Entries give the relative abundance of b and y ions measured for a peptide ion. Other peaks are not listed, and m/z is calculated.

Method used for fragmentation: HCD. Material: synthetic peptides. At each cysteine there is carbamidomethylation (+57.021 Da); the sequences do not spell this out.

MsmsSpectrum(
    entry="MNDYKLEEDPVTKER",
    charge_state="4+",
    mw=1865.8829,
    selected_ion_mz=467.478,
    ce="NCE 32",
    ions=[(175.119, 12, "y1"), (246.091, 5, "b2"), (267.156, 6, "y4(2+)"), (304.162, 8, "y2"), (316.690, 3, "y5(2+)"), (361.118, 5, "b3"), (365.216, 100, "y6(2+)"), (422.730, 9, "y7(2+)"), (432.257, 17, "y3"), (448.577, 5, "y11(3+)"), (487.251, 4, "y8(2+)"), (502.931, 7, "y12(3+)"), (533.304, 92, "y4"), (541.274, 7, "y13(3+)"), (551.772, 14, "y9(2+)"), (569.740, 1, "b9(2+)"), (579.288, 11, "y14(3+)"), (608.314, 24, "y10(2+)"), (632.373, 21, "y5"), (672.362, 11, "y11(2+)"), (729.425, 29, "y6"), (753.894, 4, "y12(2+)"), (811.407, 2, "y13(2+)"), (844.452, 5, "y7"), (894.403, 3, "b7"), (973.495, 5, "y8"), (1102.537, 3, "y9"), (1138.472, 1, "b9"), (1215.622, 2, "y10")]
)

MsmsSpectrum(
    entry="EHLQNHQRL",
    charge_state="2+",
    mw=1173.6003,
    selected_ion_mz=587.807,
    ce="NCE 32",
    ions=[(267.109, 75, "b2"), (380.193, 33, "b3"), (416.262, 21, "y3"), (454.757, 15, "y7(2+)"), (522.260, 31, "b8(2+)"), (523.286, 22, "y8(2+)"), (553.320, 22, "y4"), (667.363, 42, "y5"), (795.422, 98, "y6"), (908.506, 100, "y7")]
)

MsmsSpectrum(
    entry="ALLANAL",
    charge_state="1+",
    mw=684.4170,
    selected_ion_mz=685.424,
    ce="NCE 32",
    ions=[(132.102, 2, "y1"), (185.128, 89, "b2"), (203.139, 15, "y2"), (298.213, 100, "b3"), (317.182, 15, "y3"), (369.250, 24, "b4"), (388.219, 9, "y4"), (483.293, 16, "b5"), (501.303, 3, "y5"), (554.330, 31, "b6")]
)

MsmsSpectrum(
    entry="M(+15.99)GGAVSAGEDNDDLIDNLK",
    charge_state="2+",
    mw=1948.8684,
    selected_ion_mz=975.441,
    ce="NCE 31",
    ions=[(147.113, 6, "y1"), (205.064, 39, "b2"), (260.197, 7, "y2"), (262.086, 56, "b3"), (333.123, 100, "b4"), (374.240, 18, "y3"), (432.191, 20, "b5"), (489.267, 44, "y4"), (519.223, 6, "b6"), (590.260, 3, "b7"), (602.351, 25, "y5"), (715.435, 20, "y6"), (809.384, 1, "y15(2+)"), (830.462, 17, "y7"), (891.351, 2, "b10"), (945.489, 6, "y8"), (1059.532, 19, "y9"), (1174.559, 20, "y10"), (1235.448, 1, "b13"), (1303.601, 9, "y11"), (1360.623, 51, "y12"), (1431.660, 33, "y13"), (1518.692, 69, "y14"), (1617.760, 15, "y15"), (1688.797, 2, "y16")]
)

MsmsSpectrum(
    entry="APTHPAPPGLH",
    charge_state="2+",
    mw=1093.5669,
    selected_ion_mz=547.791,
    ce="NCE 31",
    ions=[(156.077, 100, "y1"), (169.097, 10, "b2"), (269.161, 8, "y2"), (326.182, 6, "y3"), (407.204, 49, "b4"), (413.222, 22, "y8(2+)"), (423.235, 9, "y4"), (512.272, 15, "y10(2+)"), (520.288, 100, "y5"), (575.294, 16, "b6"), (591.325, 8, "y6"), (688.378, 77, "y7"), (825.437, 6, "y8"), (926.484, 8, "y9"), (939.505, 37, "b10")]
)

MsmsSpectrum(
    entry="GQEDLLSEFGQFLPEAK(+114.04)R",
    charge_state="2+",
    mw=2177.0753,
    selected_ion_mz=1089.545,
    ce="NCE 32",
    ions=[(175.119, 11, "y1"), (186.087, 10, "b2"), (417.257, 5, "y2"), (430.157, 10, "b4"), (488.294, 12, "y3"), (543.241, 12, "b5"), (656.325, 8, "b6"), (714.389, 100, "y5"), (743.357, 4, "b7"), (827.473, 21, "y6"), (974.542, 31, "y7"), (1102.600, 12, "y8"), (1159.622, 45, "y9"), (1306.690, 48, "y10"), (1435.733, 24, "y11"), (1522.765, 58, "y12"), (1635.849, 17, "y13")]
)

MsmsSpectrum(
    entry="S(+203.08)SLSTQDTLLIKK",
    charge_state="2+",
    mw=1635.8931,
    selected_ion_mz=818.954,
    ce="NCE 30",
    ions=[(147.113, 29, "y1"), (275.208, 49, "y2"), (388.292, 31, "y3"), (501.376, 42, "y4"), (530.324, 9, "y9(2+)"), (573.840, 33, "y10(2+)"), (614.460, 9, "y5"), (630.382, 54, "y11(2+)"), (673.898, 12, "y12(2+)"), (715.508, 60, "y6"), (830.535, 41, "y7"), (958.593, 44, "y8"), (1059.641, 59, "y9"), (1146.673, 100, "y10")]
)

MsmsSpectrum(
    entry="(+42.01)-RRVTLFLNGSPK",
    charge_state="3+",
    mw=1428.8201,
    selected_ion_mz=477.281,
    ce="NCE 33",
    ions=[(147.113, 50, "y1"), (178.114, 4, "b2(2+)"), (244.166, 100, "y2"), (278.172, 5, "b4(2+)"), (331.198, 5, "y3"), (334.714, 12, "b5(2+)"), (388.219, 5, "y4"), (408.248, 35, "b6(2+)"), (464.790, 26, "b7(2+)"), (502.262, 7, "y5"), (521.811, 43, "b8(2+)"), (538.311, 13, "y10(2+)"), (550.322, 84, "b9(2+)"), (593.838, 95, "b10(2+)"), (615.346, 10, "y6"), (616.362, 4, "y11(2+)"), (762.414, 5, "y7")]
)

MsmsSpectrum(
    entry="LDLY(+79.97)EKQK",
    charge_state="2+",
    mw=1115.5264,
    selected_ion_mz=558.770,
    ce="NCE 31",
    ions=[(147.113, 28, "y1"), (229.118, 64, "b2"), (275.171, 11, "y2"), (342.202, 7, "b3"), (388.173, 10, "y5(2+)"), (403.266, 18, "y3"), (444.715, 99, "y6(2+)"), (502.228, 80, "y7(2+)"), (532.309, 35, "y4"), (585.232, 8, "b4"), (714.275, 5, "b5"), (775.339, 100, "y5"), (888.423, 96, "y6"), (970.428, 8, "b7"), (1003.450, 90, "y7")]
)